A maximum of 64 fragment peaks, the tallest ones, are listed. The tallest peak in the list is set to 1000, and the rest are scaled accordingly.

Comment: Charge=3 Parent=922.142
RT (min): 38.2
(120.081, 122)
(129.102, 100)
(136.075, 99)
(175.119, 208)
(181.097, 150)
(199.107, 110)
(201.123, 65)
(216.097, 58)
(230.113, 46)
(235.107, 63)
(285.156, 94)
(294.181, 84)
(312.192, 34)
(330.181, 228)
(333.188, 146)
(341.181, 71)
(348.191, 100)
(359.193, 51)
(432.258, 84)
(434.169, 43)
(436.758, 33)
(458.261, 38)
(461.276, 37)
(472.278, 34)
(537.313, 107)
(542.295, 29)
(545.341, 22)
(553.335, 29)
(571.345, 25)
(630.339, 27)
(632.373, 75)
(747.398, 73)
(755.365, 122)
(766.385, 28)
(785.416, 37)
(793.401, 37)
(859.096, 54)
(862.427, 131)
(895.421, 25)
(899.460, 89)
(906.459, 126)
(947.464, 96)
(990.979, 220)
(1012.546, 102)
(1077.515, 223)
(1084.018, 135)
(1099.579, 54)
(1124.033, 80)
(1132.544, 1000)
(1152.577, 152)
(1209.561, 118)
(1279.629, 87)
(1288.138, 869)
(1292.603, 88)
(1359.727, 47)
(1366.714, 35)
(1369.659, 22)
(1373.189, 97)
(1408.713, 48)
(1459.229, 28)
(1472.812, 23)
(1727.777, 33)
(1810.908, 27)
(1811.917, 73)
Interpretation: FSILPPKLFSDGGLSQSQDDSIVGTR
Posterior probability: 0.99
Mods: none
Monoisotopic mass: 2763.4079 Da
Explained intensity: 27%
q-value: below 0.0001
Source protein: Rap guanine nucleotide exchange factor 6 (RAPGEF6, Q8TEU7)
Protein positions: 685-710
Precursor neutral mass: 2763.404 Da
Identified fragments: y1 = 175.119, y3 = 333.188, y4 = 432.258, y5 = 545.341, y6 = 632.373, y7 = 747.398, y8 = 862.427, y10 = 1077.515, y12 = 1292.603, y22++ = 1152.577, b2 = 235.107, b3 = 348.191, b4 = 461.276, b13 = 1359.727, b14 = 1472.812, b3-H2O = 330.181, immonium F = 120.081

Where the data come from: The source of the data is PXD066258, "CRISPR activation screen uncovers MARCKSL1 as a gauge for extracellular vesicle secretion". Sample organism: Homo sapiens. The study asks how cells balance plasma membrane budding and late endosome fusion in extracellular vesicle release, following up a CRISPRa screen that identified MARCKSL1 as a regulator of CD63 surface display. These runs are gel bands from TurboID proximity biotinylation pull-downs used to find MARCKSL1 interaction partners in human cells. Protein cleavage by trypsin. The experiment used HCD for fragmentation.